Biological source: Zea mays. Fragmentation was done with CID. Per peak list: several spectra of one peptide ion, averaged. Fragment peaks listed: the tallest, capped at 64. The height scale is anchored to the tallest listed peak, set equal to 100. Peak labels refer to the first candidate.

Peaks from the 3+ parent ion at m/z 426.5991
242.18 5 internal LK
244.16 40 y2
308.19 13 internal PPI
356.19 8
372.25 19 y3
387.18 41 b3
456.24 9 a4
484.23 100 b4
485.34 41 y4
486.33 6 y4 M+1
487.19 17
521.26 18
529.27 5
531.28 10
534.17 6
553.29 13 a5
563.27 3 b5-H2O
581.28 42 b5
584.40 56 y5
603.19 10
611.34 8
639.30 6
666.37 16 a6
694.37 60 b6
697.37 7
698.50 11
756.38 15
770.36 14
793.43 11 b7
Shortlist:
* KEEPPIVLKPK (prob. 0.99)
Modifications: none; Stretches of unproven order: K1-E3, P10-K11